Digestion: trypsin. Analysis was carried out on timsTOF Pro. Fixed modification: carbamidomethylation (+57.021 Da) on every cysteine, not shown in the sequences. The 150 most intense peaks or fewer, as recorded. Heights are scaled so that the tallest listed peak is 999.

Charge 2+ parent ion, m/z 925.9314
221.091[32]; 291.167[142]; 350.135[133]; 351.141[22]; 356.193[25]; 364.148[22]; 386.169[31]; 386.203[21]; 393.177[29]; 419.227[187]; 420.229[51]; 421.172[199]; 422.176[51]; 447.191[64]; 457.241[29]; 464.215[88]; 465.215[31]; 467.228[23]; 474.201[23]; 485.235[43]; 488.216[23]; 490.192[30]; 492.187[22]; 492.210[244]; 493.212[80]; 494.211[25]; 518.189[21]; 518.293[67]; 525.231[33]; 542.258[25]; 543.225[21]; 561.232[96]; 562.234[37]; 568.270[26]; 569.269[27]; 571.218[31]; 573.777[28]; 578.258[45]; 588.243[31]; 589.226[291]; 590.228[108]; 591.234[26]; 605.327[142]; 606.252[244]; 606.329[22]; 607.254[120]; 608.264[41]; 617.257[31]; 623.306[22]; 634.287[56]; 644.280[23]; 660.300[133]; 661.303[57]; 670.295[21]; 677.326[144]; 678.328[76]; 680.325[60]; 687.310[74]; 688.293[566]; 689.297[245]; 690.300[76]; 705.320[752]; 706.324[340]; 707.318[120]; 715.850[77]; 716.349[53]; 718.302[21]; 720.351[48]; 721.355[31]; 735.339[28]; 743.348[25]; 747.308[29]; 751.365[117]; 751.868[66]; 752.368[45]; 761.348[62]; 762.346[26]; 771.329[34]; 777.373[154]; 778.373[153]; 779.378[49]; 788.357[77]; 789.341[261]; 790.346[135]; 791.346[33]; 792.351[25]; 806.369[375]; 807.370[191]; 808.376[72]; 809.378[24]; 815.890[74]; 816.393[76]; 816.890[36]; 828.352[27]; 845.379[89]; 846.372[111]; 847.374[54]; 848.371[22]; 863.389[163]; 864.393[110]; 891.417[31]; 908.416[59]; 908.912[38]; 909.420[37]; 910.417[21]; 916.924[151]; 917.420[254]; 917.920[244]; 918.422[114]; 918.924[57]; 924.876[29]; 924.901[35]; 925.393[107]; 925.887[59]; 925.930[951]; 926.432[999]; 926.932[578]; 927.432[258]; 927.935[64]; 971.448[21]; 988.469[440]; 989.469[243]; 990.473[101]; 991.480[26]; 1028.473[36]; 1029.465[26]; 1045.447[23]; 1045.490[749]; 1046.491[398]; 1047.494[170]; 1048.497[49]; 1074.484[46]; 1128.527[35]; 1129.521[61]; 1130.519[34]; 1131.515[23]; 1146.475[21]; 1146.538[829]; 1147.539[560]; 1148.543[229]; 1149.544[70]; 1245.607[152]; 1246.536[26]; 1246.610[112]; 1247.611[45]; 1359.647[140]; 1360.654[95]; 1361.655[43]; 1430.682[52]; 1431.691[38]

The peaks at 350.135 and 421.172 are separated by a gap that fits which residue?
The step is 71.037; alanine (A) has residue mass 71.037 and matches it.

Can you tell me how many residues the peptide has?
19 residues in total.

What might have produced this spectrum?
GYEAANVTGPNGDSVQGSK
Conf.: 99%
Other possibilities: none

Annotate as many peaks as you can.
m/z 291.167: y3 +GSK
m/z 419.227: y4 +Q
m/z 518.293: y5 +V
m/z 605.327: y6 +S
m/z 720.351: y7 +D
m/z 777.373: y8 +G
m/z 891.417: y9 +N
m/z 988.469: y10 +P
m/z 1045.490: y11 +G
m/z 1146.538: y12 +T
m/z 573.777: y12^2
m/z 1245.607: y13 +V
m/z 623.306: y13^2
m/z 1359.647: y14 +N
m/z 680.325: y14^2
m/z 1430.682: y15 +A
m/z 715.850: y15^2
m/z 751.365: y16^2 +A
m/z 815.890: y17^2 +E
m/z 221.091: b2 +GY
m/z 350.135: b3 +E
m/z 421.172: b4 +A
m/z 492.210: b5 +A
m/z 606.252: b6 +N
m/z 705.320: b7 +V
m/z 806.369: b8 +T
m/z 863.389: b9 +G
m/z 1074.484: b11 +PN
m/z 1246.536: b13 +GD
m/z 971.448: y10-NH3
m/z 1028.473: y11-NH3
m/z 1128.527: y12-H2O
m/z 1129.521: y12-NH3
m/z 474.201: b5-H2O
m/z 588.243: b6-H2O
m/z 589.226: b6-NH3
m/z 687.310: b7-H2O
m/z 688.293: b7-NH3
m/z 788.357: b8-H2O
m/z 789.341: b8-NH3
m/z 845.379: b9-H2O
m/z 846.372: b9-NH3
m/z 393.177: a4
m/z 464.215: a5
m/z 578.258: a6
m/z 677.326: a7
m/z 778.373: a8
m/z 1046.491: a11
m/z 916.924: precursor-H2O^2
m/z 917.420: precursor-NH3^2
m/z 925.930: precursor^2
m/z 356.193: AANV internal
m/z 364.148: YEA internal
m/z 386.169: EAAN internal
m/z 386.203: ANVT internal
m/z 351.141: b3 iso1
m/z 420.229: y4 iso1
m/z 422.176: b4 iso1
m/z 465.215: a5 iso1
m/z 493.212: b5 iso1
m/z 494.211: b5 iso2
m/z 590.228: b6-NH3 iso1
m/z 591.234: b6-NH3 iso2
m/z 606.329: y6 iso1
m/z 607.254: b6 iso1
m/z 678.328: a7 iso1
m/z 689.297: b7-NH3 iso1
m/z 690.300: b7-NH3 iso2
m/z 706.324: b7 iso1
m/z 716.349: y15^2 iso1
m/z 721.355: y7 iso1
m/z 751.868: y16^2 iso1
m/z 752.368: y16^2 iso2
m/z 779.378: a8 iso1
m/z 790.346: b8-NH3 iso1
m/z 791.346: b8-NH3 iso2
m/z 792.351: b8-NH3 iso3
m/z 807.370: b8 iso1
m/z 808.376: b8 iso2
m/z 809.378: b8 iso3
m/z 816.393: y17^2 iso1
m/z 816.890: y17^2 iso2
m/z 847.374: b9-NH3 iso1
m/z 848.371: b9-NH3 iso2
m/z 864.393: b9 iso1
m/z 917.920: precursor-NH3^2 iso1
m/z 918.422: precursor-NH3^2 iso2
m/z 918.924: precursor-NH3^2 iso3
m/z 926.432: precursor^2 iso1
m/z 926.932: precursor^2 iso2
m/z 927.432: precursor^2 iso3
m/z 989.469: y10 iso1
m/z 990.473: y10 iso2
m/z 991.480: y10 iso3
m/z 1047.494: a11 iso1
m/z 1048.497: a11 iso2
m/z 1130.519: y12-NH3 iso1
m/z 1131.515: y12-NH3 iso2
m/z 1147.539: y12 iso1
m/z 1148.543: y12 iso2
m/z 1149.544: y12 iso3
m/z 1246.610: y13 iso1
m/z 1247.611: y13 iso2
m/z 1360.654: y14 iso1
m/z 1361.655: y14 iso2
m/z 1431.691: y15 iso1

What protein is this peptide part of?
CSD domain-containing protein (IZO911_LOCUS14037, A0A814BSF1, Adineta steineri), residues 107 to 125; number of other genes with the same peptide: 3.